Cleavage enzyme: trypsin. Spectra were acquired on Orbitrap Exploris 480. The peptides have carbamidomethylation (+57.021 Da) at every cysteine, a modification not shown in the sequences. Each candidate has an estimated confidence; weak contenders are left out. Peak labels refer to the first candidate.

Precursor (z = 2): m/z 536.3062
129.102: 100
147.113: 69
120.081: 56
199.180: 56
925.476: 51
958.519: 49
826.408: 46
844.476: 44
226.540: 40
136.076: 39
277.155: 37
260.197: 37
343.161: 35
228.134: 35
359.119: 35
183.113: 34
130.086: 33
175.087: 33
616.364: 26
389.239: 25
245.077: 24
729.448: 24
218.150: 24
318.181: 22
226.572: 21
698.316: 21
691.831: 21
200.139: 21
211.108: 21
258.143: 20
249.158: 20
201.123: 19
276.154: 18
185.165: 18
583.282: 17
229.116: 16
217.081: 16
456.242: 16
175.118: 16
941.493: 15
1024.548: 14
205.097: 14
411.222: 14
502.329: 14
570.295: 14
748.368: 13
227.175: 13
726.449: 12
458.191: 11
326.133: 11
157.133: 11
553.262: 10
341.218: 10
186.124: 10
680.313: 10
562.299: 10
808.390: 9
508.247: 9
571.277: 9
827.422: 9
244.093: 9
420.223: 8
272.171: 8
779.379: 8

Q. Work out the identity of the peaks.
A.
ion	m/z
y_1	147.113
y_2	276.154
y_3	389.239
y_4	502.329
y_5	616.364
y_6	729.448
y_7	844.476
y_8	958.519
b_2	228.134
b_3	343.161
b_4	456.242
y_1-H2O	129.102
y_1-NH3	130.086
y_2-H2O	258.143
y_8-NH3	941.493
b_2-NH3	211.108
b_3-NH3	326.133
b_5-NH3	553.262
a_2	200.139
internal LNL	341.218

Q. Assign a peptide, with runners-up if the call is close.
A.
1. LNDLNLLEK 99%

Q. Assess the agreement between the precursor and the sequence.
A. The calculated m/z is 536.3059, so the error is +0.6 ppm.

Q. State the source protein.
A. Hydrolase or acyltransferase of alpha/beta superfamily (Ferpe_1695, H9UE10), residues 202 to 210.